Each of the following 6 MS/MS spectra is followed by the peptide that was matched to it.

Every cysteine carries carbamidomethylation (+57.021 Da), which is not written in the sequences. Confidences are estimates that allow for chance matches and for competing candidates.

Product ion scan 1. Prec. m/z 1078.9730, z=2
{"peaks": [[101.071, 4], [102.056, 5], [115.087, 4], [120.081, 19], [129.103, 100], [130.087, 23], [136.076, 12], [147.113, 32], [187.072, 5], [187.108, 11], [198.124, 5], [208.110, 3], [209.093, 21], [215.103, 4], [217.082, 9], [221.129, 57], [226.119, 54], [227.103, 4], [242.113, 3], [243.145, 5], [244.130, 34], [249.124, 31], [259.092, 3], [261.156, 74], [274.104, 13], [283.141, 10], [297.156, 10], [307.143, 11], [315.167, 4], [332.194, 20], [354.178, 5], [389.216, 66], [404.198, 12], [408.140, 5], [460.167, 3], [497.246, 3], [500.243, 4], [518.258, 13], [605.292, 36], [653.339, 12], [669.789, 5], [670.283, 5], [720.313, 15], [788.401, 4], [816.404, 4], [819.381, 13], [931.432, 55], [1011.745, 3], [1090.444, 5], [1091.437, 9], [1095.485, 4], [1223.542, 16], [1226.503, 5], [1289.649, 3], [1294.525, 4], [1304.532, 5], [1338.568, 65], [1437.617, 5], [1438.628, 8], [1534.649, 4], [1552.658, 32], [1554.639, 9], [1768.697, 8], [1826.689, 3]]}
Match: TFFTRYDYEDVDSEGANK (prob. 99%)
PTMs: none
Formula: C95H133N23O35
Calculated monoisotopic mass: 2155.9334 Da
Precursor error: -0.9 ppm
Share of listed intensity explained: 79%
Neutral mass: 2155.931 Da
Ions assigned:
| m/z | ion |
|---|---|
| 102.056 | E immonium |
| 120.081 | F immonium |
| 129.103 | y(1)-H2O |
| 130.087 | y(1)-NH3 |
| 136.076 | Y immonium |
| 147.113 | y(1) |
| 187.072 | internal EG |
| 187.108 | internal DV-CO |
| 215.103 | internal DV |
| 217.082 | internal SE |
| 221.129 | a(2) |
| 243.145 | y(2)-H2O |
| 244.130 | y(2)-NH3 |
| 249.124 | b(2) |
| 261.156 | y(2) |
| 274.104 | internal SEG |
| 315.167 | y(3)-NH3 |
| 332.194 | y(3) |
| 389.216 | y(4) |
| 408.140 | internal DYE |
| 497.246 | b(4) |
| 500.243 | y(5)-H2O |
| 518.258 | y(5) |
| 605.292 | y(6) |
| 653.339 | b(5) |
| 669.789 | b(10)++ |
| 720.313 | y(7) |
| 816.404 | b(6) |
| 819.381 | y(8) |
| 931.432 | b(7) |
| 1223.542 | b(9) |
| 1226.503 | y(11) |
| 1338.568 | b(10) |
| 1437.617 | b(11) |
| 1438.628 | b(11) isotope |
| 1534.649 | b(12)-H2O |
| 1552.658 | b(12) |

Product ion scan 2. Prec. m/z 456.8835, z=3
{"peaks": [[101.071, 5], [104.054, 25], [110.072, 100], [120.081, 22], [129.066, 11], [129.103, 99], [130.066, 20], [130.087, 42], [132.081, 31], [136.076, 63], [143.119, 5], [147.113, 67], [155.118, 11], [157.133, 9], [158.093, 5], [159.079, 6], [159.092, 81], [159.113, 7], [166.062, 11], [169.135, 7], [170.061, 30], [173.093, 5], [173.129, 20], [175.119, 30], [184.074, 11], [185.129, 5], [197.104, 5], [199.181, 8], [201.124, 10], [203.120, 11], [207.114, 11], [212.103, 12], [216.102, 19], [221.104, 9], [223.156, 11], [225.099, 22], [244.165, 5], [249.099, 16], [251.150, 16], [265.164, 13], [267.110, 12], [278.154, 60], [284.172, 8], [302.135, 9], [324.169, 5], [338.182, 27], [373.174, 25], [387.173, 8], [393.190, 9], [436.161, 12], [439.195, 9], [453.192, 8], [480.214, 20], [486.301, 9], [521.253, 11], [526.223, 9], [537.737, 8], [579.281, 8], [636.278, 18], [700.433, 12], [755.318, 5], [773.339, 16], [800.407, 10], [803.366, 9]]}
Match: WEHLSHVSDMK (prob. 99%)
PTMs: none
Formula: C60H89N17O18S
Calculated monoisotopic mass: 1367.6292 Da
Precursor error: -0.4 ppm
Share of listed intensity explained: 47%
Neutral mass: 1367.629 Da
Ions assigned:
| m/z | ion |
|---|---|
| 104.054 | M immonium |
| 110.072 | H immonium |
| 129.103 | y(1)-H2O |
| 130.087 | y(1)-NH3 |
| 147.113 | y(1) |
| 159.092 | W immonium |
| 278.154 | y(2) |
| 302.135 | internal VSD |
| 324.169 | internal SHV |
| 338.182 | internal HLS |
| 439.195 | internal HVSD |
| 453.192 | b(3) |
| 480.214 | y(4) |
| 579.281 | y(5) |
| 803.366 | y(7) |

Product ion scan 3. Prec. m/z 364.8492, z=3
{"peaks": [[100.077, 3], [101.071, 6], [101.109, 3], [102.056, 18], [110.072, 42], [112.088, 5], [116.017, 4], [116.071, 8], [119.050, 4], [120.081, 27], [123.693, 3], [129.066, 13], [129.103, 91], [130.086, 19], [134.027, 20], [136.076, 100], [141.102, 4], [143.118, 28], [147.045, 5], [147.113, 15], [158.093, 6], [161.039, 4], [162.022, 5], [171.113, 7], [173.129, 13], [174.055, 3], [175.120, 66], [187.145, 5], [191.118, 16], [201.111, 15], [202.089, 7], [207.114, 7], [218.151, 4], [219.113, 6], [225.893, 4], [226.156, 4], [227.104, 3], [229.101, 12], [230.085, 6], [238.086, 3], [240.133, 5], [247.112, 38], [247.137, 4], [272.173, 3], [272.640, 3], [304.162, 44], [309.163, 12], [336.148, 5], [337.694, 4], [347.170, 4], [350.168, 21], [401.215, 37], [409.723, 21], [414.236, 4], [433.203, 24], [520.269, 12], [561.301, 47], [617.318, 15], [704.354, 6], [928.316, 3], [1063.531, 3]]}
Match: KLDGYDPER (prob. 90%)
PTMs: none
Formula: C47H73N13O17
Calculated monoisotopic mass: 1091.5247 Da
Precursor error: +0.9 ppm
Share of listed intensity explained: 32%
Neutral mass: 1091.526 Da
Ions assigned:
| m/z | ion |
|---|---|
| 101.109 | a(1) |
| 102.056 | E immonium |
| 112.088 | R-NH3 immonium |
| 136.076 | Y immonium |
| 158.093 | y(1)-NH3 |
| 175.120 | y(1) |
| 201.111 | y(3)++ |
| 304.162 | y(2) |
| 401.215 | y(3) |
| 414.236 | b(4) |

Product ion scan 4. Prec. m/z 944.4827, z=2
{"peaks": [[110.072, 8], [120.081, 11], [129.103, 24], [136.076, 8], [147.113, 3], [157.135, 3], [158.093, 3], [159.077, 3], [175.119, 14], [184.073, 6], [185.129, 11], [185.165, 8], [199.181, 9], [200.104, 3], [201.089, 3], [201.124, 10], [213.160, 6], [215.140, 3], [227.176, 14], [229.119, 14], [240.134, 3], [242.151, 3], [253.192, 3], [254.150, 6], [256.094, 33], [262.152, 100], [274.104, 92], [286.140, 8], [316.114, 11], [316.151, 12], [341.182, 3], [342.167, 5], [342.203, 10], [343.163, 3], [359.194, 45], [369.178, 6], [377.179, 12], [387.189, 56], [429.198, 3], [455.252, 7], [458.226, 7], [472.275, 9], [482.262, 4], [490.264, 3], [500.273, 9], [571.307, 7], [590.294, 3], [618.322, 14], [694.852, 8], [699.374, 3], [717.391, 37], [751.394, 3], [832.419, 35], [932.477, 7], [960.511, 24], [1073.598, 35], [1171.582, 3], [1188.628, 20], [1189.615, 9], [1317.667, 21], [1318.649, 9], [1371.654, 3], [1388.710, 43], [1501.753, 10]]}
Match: ASDLIAEDLKDVQIDSR (prob. 99%)
PTMs: none
Formula: C79H134N22O31
Calculated monoisotopic mass: 1886.9585 Da
Precursor error: -4.1 ppm
Share of listed intensity explained: 82%
Neutral mass: 1886.951 Da
Ions assigned:
| m/z | ion |
|---|---|
| 157.135 | internal IA-CO |
| 158.093 | y(1)-NH3 |
| 159.077 | b(2) |
| 175.119 | y(1) |
| 185.129 | internal IA |
| 199.181 | internal LI-CO |
| 201.089 | internal AE |
| 201.124 | internal DL-CO |
| 227.176 | internal LI |
| 229.119 | internal DL |
| 242.151 | internal QI |
| 256.094 | b(3)-H2O |
| 262.152 | y(2) |
| 274.104 | b(3) |
| 316.114 | internal AED |
| 316.151 | internal SDL |
| 342.203 | internal DLI |
| 343.163 | internal DVQ |
| 359.194 | a(4) |
| 369.178 | b(4)-H2O |
| 377.179 | y(3) |
| 387.189 | b(4) |
| 429.198 | internal IAED |
| 472.275 | a(5) |
| 482.262 | b(5)-H2O |
| 490.264 | y(4) |
| 500.273 | b(5) |
| 571.307 | b(6) |
| 618.322 | y(5) |
| 694.852 | y(12)++ |
| 699.374 | y(6)-H2O |
| 717.391 | y(6) |
| 751.394 | y(13)++ |
| 832.419 | y(7) |
| 960.511 | y(8) |
| 1073.598 | y(9) |
| 1171.582 | b(11) |
| 1188.628 | y(10) |
| 1317.667 | y(11) |
| 1388.710 | y(12) |

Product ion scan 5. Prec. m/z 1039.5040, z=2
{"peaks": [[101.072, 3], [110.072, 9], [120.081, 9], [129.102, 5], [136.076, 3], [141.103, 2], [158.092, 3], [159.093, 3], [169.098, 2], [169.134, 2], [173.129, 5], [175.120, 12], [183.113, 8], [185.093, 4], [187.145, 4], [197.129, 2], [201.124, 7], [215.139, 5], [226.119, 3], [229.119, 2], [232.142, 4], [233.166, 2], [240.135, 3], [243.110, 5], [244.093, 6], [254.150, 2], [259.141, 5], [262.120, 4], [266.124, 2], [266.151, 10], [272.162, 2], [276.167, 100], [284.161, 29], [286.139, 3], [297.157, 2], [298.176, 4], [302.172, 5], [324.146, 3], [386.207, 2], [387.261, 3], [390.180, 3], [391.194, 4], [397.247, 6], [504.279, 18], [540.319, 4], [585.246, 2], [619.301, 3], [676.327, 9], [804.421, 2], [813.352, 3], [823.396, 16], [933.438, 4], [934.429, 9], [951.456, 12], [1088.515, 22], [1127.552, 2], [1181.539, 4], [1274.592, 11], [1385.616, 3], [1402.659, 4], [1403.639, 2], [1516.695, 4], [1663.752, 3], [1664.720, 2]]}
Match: VTTLFNQWHQFGDIDTR (prob. 99%)
PTMs: none
Formula: C94H136N26O28
Calculated monoisotopic mass: 2077.0017 Da
Precursor error: -4.0 ppm
Share of listed intensity explained: 81%
Neutral mass: 2076.993 Da
Ions assigned:
| m/z | ion |
|---|---|
| 101.072 | Q immonium |
| 110.072 | H immonium |
| 120.081 | F immonium |
| 158.092 | y(1)-NH3 |
| 159.093 | W immonium |
| 173.129 | a(2) |
| 175.120 | y(1) |
| 183.113 | b(2)-H2O |
| 187.145 | internal TL-CO |
| 197.129 | internal TL-H2O |
| 201.124 | b(2) |
| 215.139 | internal TL |
| 229.119 | internal DI |
| 243.110 | internal NQ |
| 259.141 | y(2)-NH3 |
| 262.120 | internal FN |
| 266.124 | internal HQ |
| 276.167 | y(2) |
| 284.161 | b(3)-H2O |
| 286.139 | internal GDI |
| 302.172 | b(3) |
| 324.146 | internal WH |
| 390.180 | internal FNQ |
| 391.194 | y(3) |
| 397.247 | b(4)-H2O |
| 504.279 | y(4) |
| 619.301 | y(5) |
| 676.327 | y(6) |
| 804.421 | b(7) |
| 823.396 | y(7) |
| 933.438 | y(8)-H2O |
| 934.429 | y(8)-NH3 |
| 951.456 | y(8) |
| 1088.515 | y(9) |
| 1274.592 | y(10) |
| 1385.616 | y(11)-NH3 |
| 1402.659 | y(11) |
| 1516.695 | y(12) |
| 1663.752 | y(13) |

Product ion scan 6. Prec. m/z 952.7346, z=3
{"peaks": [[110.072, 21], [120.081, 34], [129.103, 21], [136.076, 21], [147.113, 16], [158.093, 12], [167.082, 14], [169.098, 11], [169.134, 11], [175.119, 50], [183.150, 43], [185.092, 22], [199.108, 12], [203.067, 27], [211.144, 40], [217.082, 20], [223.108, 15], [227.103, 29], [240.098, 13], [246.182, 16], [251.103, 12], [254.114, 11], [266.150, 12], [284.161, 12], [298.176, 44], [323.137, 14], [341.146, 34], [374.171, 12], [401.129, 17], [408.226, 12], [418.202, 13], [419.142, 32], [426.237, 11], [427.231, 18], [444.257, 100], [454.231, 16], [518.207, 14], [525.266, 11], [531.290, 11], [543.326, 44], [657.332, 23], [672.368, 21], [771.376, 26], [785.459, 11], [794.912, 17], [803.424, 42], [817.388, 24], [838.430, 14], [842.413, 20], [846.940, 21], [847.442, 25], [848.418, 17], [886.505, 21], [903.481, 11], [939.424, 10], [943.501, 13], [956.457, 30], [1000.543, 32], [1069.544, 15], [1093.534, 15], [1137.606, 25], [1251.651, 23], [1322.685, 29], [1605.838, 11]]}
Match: SDTDVSYFDPEFTNALNANGS[Phospho]LNER (prob. 90%)
PTMs: phosphorylation on S21
Formula: C118H175N32O49P
Calculated monoisotopic mass: 2855.1923 Da
Precursor error: -3.6 ppm
Share of listed intensity explained: 26%
Neutral mass: 2855.182 Da
Ions assigned:
| m/z | ion |
|---|---|
| 120.081 | F immonium |
| 136.076 | Y immonium |
| 158.093 | y(1)-NH3 |
| 175.119 | y(1) |
| 203.067 | b(2) |
| 266.150 | y(4)++ |
| 374.171 | internal PEF |
| 401.129 | b(4)-H2O |
| 418.202 | y(3) |
| 419.142 | b(4) |
| 518.207 | b(5) |
| 531.290 | y(4) |
| 657.332 | y(6)-H3PO4 |
| 771.376 | y(7)-H3PO4 |
| 842.413 | y(8)-H3PO4 |
| 956.457 | y(9)-H3PO4 |
| 1069.544 | y(10)-H3PO4 |

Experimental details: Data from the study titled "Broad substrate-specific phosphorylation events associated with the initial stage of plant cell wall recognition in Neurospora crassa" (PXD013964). The specimen is from Neurospora crassa. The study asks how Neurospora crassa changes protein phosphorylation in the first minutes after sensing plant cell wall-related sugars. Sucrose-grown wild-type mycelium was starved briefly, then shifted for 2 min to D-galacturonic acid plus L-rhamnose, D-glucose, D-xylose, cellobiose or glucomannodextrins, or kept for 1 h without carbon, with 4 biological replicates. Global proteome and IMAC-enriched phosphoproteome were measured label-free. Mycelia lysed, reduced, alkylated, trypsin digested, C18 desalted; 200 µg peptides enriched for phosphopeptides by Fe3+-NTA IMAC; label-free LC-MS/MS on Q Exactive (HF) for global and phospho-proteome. Proteins were cut into peptides with trypsin.